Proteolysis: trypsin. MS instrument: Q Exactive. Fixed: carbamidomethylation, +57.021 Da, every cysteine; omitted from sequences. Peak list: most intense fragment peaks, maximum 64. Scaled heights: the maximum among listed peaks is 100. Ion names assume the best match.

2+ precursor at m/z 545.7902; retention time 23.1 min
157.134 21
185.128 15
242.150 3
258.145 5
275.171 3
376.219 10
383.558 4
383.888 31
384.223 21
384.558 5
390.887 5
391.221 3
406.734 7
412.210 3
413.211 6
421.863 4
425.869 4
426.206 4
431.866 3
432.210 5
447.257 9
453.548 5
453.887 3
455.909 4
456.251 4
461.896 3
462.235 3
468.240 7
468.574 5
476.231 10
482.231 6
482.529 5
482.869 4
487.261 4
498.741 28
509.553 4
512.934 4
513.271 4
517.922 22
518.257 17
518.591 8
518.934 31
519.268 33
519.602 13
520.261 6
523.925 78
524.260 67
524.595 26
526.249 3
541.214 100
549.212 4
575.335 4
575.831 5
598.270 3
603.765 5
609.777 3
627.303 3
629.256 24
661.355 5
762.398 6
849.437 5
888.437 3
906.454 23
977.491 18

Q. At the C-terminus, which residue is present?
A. K = lysine.

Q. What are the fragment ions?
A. a2 = 157.134, b2 = 185.128, b3 = 242.150, y2-NH3 = 258.145, y2 = 275.171, y3 = 376.219, y4 = 447.257, y6 = 661.355, y7 = 762.398, y8 = 849.437, y9-H2O = 888.437, y9 = 906.454, y10 = 977.491

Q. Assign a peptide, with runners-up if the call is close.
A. IAGSTDVATQK, firm